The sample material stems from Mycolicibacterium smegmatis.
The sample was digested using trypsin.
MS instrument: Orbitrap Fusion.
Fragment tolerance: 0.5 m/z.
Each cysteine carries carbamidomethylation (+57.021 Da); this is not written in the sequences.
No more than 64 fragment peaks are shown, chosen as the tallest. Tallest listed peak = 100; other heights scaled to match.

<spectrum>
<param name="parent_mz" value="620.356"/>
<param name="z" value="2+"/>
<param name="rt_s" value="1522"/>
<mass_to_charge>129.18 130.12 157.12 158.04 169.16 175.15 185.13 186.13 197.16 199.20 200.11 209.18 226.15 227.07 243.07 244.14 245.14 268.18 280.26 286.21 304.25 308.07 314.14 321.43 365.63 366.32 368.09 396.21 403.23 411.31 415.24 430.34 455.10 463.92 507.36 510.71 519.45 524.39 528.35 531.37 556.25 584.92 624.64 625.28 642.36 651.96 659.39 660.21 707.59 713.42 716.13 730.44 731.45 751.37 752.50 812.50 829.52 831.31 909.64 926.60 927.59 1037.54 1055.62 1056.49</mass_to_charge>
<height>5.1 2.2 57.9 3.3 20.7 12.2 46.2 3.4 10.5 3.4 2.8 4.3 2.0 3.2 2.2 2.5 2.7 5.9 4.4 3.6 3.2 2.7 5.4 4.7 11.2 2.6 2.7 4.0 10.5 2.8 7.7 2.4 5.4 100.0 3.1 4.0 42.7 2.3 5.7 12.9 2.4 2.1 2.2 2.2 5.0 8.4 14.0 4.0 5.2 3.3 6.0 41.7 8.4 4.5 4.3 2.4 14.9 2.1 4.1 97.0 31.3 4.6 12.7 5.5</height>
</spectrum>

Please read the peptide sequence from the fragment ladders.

The neutral mass of the precursor (m/z 620.356, 2+) is 1238.697 Da.

In the y series, reading runs from the C-terminus and begins at water plus a proton (19.018):
y1 175.15: +156.13 = R
y2 304.25: +129.10 = E
y3 403.23: +98.98 = V
y4 531.37: +128.14 = K/Q
y5 659.39: +128.02 = K/Q
y6 730.44: +71.05 = A
y7 829.52: +99.08 = V
y8 926.60: +97.08 = P
y9 1055.62: +129.02 = E
Final y -> MH+: 184.08 = a gap that fits A + L/I, or P + S (order open)

b ions read from the N-terminal end; the starting point is a proton (1.007):
b2 185.13: +184.12 = a gap that fits A + L/I, or P + S (order open)
b3 314.14: +129.01 = E
b4 411.31: +97.17 = P

Partial sequence: [184.12 Da]EPVA(K/Q)(K/Q)VER.

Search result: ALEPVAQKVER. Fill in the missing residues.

Gap 184.12 -> AL (184.121)
Its calculated mass is 1238.698 Da, and the precursor gives 1238.697.

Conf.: confident
What each peak is: y1 = 175.15 | y2 = 304.25 | y3 = 403.23 | y4 = 531.37 | y5 = 659.39 | y6 = 730.44 | y6²⁺ = 365.63 | y7 = 829.52 | y7²⁺ = 415.24 | y8 = 926.60 | y8²⁺ = 463.92 | y9 = 1055.62 | y9²⁺ = 528.35 | y10²⁺ = 584.92 | b2 = 185.13 | b3 = 314.14 | b4 = 411.31 | y5-NH3 = 642.36 | y6-NH3 = 713.42 | y7-NH3 = 812.50 | y9-H2O²⁺ = 519.45 | a2 = 157.12 | y5 13C = 660.21 | y6 13C = 731.45 | y8 13C = 927.59 | y9 13C = 1056.49